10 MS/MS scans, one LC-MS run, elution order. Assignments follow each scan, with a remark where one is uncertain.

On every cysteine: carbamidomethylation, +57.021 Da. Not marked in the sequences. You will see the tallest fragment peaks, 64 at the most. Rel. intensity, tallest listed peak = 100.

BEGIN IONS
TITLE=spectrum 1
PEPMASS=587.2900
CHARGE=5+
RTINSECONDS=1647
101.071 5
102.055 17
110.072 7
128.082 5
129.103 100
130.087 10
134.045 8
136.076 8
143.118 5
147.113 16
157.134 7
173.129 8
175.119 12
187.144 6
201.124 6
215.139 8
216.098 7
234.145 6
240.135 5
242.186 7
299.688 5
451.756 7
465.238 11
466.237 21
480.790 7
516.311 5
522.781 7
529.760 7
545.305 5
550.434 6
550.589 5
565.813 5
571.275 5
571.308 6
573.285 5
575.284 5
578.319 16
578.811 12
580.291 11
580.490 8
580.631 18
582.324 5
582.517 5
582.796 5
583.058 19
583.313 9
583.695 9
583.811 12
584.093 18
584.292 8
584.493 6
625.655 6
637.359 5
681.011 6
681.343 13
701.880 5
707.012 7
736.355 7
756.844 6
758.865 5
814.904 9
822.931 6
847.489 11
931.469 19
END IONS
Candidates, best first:
  KRVVDESDETENQEEKAKENLNLSK	90%
Matched peaks:
101.071  imm. Q
102.055  imm. E
129.103  y1-H2O
130.087  y1-NH3
147.113  y1
234.145  y2
299.688  b5++
465.238  b8++
529.760  b9++
571.275  b10-H2O++
583.695  precursor-H2O^5
625.655  y16+++
637.359  y11++
701.880  y12++
707.012  y18+++
756.844  b13-H2O++
822.931  y14++

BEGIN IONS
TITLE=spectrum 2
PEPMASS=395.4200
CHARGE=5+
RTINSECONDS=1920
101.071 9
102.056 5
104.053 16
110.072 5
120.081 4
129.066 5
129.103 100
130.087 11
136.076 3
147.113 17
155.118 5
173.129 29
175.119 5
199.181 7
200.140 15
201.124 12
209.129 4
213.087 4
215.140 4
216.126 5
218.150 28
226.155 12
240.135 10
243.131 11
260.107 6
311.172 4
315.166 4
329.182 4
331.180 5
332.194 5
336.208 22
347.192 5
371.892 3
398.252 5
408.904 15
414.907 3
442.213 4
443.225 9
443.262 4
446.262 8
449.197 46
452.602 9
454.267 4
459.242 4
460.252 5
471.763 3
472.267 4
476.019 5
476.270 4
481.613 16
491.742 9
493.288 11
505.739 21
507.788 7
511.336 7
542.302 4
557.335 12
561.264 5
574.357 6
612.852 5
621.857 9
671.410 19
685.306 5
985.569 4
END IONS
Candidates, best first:
  AKMQ[+0.9840]ASIEKGGSLPKVEAK	75%
  AKMQASIEKGGSLPKVEAK as its M+1 isotope	20%
Matched peaks under the best match:
102.056  imm. E
104.053  imm. M
129.103  y1-H2O
130.087  y1-NH3
147.113  y1
200.140  b2
201.124  y2-NH3
218.150  y2
315.166  int. EKG
329.182  y3-H2O
331.180  b3
336.208  y6++
347.192  y3
371.892  y11+++
414.907  y12+++
442.213  b4-H2O
446.262  y4
452.602  y13+++
454.267  int. PKVE
481.613  y14+++
493.288  y10++
557.335  y11++
574.357  y5
612.852  y12-H2O++
621.857  y12++
671.410  y6
985.569  y10

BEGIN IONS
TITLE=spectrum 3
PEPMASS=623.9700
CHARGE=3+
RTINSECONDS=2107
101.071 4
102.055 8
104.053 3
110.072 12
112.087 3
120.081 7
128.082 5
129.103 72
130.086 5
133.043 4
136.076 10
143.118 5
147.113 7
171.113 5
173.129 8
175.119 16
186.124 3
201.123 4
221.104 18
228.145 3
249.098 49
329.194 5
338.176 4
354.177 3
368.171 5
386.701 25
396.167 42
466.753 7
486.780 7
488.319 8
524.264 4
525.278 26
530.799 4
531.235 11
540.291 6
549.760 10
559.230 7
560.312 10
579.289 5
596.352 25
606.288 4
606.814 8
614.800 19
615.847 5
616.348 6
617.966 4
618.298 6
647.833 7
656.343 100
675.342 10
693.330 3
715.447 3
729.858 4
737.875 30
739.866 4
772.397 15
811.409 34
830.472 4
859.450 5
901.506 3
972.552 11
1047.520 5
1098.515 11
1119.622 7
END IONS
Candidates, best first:
  [-17.0265]-QHFYPSRAQPPSSAASR	90%
Matched peaks:
101.071  imm. Q
110.072  imm. H
112.087  imm. R-NH3
120.081  imm. F
136.076  imm. Y
175.119  y1
221.104  a2
228.145  int. RA
249.098  b2
338.176  y7++
368.171  a3
386.701  y8++
396.167  b3
531.235  a4
540.291  int. PSRAQ
549.760  b9++
559.230  b4
617.966  precursor-H2O+++
618.298  precursor-NH3+++
647.833  y13-NH3++
656.343  y13++
675.342  y7
737.875  y14++
772.397  y8
811.409  y15++
1098.515  b9

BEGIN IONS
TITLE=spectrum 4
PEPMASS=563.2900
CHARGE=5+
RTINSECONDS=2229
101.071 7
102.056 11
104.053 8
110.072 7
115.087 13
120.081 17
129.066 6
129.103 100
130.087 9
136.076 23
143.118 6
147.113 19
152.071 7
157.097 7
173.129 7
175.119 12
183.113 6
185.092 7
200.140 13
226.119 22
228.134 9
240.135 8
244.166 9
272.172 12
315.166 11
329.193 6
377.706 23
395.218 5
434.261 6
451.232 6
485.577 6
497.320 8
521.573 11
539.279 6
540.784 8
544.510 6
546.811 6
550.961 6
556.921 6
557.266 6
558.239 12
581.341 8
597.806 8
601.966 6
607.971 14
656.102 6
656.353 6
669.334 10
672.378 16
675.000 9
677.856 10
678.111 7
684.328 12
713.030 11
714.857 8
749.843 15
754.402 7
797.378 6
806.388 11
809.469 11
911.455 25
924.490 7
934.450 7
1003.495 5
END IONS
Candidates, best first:
  LNKPQPQPSPLLSTHHTQEEDISSK as its M+1 isotope	60%
  LNKPQPQ[+0.9840]PSPLLSTHHTQEEDISSK	25%
Matched peaks under the best match:
101.071  imm. Q
102.056  imm. E
110.072  imm. H
129.103  y1-H2O
130.087  y1-NH3
147.113  y1
200.140  a2
228.134  b2
395.218  b7-NH3++
434.261  y4
451.232  int. PQPQ
581.341  b5
607.971  y16+++
669.334  y18+++
749.843  y13++
797.378  y14-H2O++
806.388  y14++
911.455  y16++
1003.495  y18++

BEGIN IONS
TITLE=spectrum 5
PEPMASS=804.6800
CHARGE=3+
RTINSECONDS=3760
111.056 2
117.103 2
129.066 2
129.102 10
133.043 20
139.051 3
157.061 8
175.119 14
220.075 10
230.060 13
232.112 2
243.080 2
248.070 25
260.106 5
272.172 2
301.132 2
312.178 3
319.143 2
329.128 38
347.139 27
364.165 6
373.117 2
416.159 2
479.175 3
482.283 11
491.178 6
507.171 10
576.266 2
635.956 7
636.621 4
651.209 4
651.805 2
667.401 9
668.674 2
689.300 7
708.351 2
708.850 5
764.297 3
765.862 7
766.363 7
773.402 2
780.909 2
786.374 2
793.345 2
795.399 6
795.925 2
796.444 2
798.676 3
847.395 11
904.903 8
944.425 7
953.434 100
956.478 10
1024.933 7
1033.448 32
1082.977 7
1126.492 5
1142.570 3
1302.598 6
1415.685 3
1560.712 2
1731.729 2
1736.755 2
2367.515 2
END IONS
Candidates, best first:
  CSVCPDYDLCSVCEGKGLHR	99%
Matched peaks:
133.043  a1
175.119  y1
220.075  a2
230.060  b2-H2O
232.112  int. VC-CO
248.070  b2
260.106  int. VC
312.178  y2
319.143  a3
329.128  b3-H2O
347.139  b3
373.117  int. CPD
479.175  a4
482.283  y4
491.178  int. PDYD
507.171  b4
651.805  y11++
667.401  y6
689.300  y17+++
708.351  y12++
764.297  int. PDYDLC
765.862  y13++
766.363  y13++ iso1
796.444  y7
798.676  precursor-H2O+++
847.395  y14++
904.903  y15++
944.425  y16-H2O++
953.434  y16++
956.478  y8
1024.933  y17-NH3++
1033.448  y17++
1082.977  y18++
1126.492  y19++
1142.570  y10
1302.598  y11
1415.685  y12

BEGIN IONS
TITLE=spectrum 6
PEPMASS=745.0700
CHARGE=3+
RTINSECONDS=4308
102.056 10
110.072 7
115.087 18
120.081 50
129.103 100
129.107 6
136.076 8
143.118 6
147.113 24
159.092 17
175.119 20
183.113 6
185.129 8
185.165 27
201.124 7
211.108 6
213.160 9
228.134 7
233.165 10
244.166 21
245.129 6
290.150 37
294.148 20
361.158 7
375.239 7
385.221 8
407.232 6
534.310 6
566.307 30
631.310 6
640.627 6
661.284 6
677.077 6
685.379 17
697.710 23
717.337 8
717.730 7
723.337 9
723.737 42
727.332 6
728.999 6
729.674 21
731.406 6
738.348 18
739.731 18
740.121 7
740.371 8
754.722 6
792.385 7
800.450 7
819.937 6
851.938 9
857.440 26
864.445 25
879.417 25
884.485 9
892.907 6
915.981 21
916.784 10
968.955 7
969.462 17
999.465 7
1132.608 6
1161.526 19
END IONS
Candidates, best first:
  AAFIKAEKENPGLTQDIIM[+15.9949]K	99%
Matched peaks:
102.056  imm. E
115.087  a2
120.081  imm. F
129.103  y1-H2O
147.113  y1
290.150  b3
294.148  y2
385.221  b4-H2O
407.232  y3
534.310  y10-CH4SO++
566.307  y10++
685.379  b13++
697.710  y18+++
723.737  precursor-CH4SO+++
731.406  b7
800.450  y7-CH4SO
819.937  y15-CH4SO++
851.938  y15++
857.440  b16++
864.445  y7
915.981  y16++

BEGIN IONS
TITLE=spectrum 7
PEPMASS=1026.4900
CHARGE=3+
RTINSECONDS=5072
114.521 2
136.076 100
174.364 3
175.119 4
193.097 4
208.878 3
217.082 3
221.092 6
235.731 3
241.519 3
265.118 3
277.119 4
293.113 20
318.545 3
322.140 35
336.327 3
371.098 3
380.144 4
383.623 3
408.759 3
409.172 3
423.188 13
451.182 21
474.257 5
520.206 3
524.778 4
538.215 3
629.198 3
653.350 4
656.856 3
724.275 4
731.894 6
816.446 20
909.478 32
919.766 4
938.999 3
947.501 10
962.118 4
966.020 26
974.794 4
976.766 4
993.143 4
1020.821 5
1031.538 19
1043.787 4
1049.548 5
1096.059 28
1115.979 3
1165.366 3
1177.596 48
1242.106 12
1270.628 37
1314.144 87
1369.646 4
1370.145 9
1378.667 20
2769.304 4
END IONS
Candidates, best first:
  TGYESGEYEMLGEGLGVKETPQQKYQR	99%
Matched peaks:
136.076  imm. Y
175.119  y1
193.097  int. GY-CO
217.082  int. ES
221.092  int. GY
265.118  int. YE-CO
293.113  int. YE
322.140  b3
380.144  int. YES
423.188  a4
451.182  b4
474.257  y7++
520.206  b5-H2O
524.778  y8++
538.215  b5
653.350  y10++
724.275  b7
816.446  y14++
909.478  y16++
947.501  y7
966.020  y17++
1020.821  precursor-NH3+++
1031.538  y18++
1096.059  y19++
1177.596  y9
1242.106  y21++
1270.628  y22++
1314.144  y23++
1369.646  y24-H2O++
1370.145  y24-NH3++
1378.667  y24++

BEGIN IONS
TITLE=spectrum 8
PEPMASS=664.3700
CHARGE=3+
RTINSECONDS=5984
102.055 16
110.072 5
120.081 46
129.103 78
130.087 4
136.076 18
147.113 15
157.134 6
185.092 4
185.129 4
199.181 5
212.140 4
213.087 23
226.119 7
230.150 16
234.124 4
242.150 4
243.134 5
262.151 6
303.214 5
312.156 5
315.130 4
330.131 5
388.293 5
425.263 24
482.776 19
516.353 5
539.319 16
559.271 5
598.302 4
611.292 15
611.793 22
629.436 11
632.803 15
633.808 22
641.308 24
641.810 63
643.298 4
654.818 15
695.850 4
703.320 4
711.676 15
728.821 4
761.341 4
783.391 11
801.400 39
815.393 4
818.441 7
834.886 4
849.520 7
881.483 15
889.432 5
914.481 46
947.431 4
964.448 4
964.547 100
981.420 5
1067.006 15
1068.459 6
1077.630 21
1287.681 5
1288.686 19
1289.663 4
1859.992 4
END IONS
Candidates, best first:
  TKEEALELIN[+0.9840]GYIQKIK	90%
Matched peaks:
102.055  imm. E
129.103  y1-H2O
130.087  y1-NH3
136.076  imm. Y
147.113  y1
157.134  int. AL-CO
185.129  int. AL
212.140  b2-H2O
230.150  b2
242.150  int. IQ
243.134  int. LE
330.131  int. EEA
388.293  y3
425.263  y7++
482.776  y8++
516.353  y4
539.319  y9++
559.271  b5
629.436  y5
783.391  b7-H2O
801.400  b7
849.520  y7
881.483  y15++
914.481  b8
964.547  y8
1077.630  y9

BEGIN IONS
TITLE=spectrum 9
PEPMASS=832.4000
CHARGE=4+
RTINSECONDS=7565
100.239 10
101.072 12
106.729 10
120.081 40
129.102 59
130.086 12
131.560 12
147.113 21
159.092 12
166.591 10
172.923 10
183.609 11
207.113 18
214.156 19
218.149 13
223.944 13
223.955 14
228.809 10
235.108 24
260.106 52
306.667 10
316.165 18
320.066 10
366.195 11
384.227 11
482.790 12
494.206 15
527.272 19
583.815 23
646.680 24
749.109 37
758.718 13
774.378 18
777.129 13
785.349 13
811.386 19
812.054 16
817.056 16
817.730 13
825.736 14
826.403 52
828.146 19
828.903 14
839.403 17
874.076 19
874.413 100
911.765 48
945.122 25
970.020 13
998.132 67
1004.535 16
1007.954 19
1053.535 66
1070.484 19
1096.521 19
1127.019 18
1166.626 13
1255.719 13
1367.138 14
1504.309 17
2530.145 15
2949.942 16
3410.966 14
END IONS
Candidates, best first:
  FSVCVLGDQQHCDEAKAVDIPHMDIEALK as its M+1 isotope	90%
Matched peaks:
101.072  imm. Q
120.081  imm. F
129.102  y1-H2O
130.086  y1-NH3
147.113  y1
207.113  a2
235.108  b2
316.165  b3-H2O
494.206  b4
527.272  y9++
583.815  y10++
874.076  y23+++
874.413  y23+++ iso1
911.765  y24+++
998.132  y26+++
1053.535  y9
1096.521  y19++
1166.626  y10
1367.138  y24++

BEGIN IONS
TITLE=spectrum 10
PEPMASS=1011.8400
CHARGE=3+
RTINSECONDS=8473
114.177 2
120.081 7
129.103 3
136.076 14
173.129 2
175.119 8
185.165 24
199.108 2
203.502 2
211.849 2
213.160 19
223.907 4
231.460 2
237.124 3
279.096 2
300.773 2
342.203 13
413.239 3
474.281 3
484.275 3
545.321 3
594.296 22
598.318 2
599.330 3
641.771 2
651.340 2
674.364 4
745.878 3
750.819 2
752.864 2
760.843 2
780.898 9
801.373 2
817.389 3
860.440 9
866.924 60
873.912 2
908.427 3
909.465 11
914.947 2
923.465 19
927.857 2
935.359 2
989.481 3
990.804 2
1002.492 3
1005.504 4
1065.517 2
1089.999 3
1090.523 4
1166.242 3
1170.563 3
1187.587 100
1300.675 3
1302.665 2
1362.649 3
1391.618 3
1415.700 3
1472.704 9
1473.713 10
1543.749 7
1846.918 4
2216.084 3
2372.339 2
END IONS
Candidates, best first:
  IVEAANKKEVDYEAGDIPTEWEAWIR as its M+1 isotope	90%
Matched peaks:
136.076  imm. Y
175.119  y1
185.165  a2
199.108  int. PT
213.160  b2
279.096  int. DY
342.203  b3
413.239  b4
474.281  y3
484.275  b5
545.321  y4
594.296  y9++
598.318  b6
599.330  b11++
674.364  y5
780.898  b14++
860.440  y6
866.924  b16++
914.947  b17-NH3++
923.465  b17++
989.481  y7
1005.504  precursor-H2O+++
1089.999  y18++
1090.523  y8
1170.563  y9-NH3
1187.587  y9
1300.675  y10
1415.700  y11
1472.704  y12
1473.713  y12 iso1
1543.749  y13

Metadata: The sample under study is from Homo sapiens. Digestion of the proteins employed trypsin. Fragmentation method: HCD.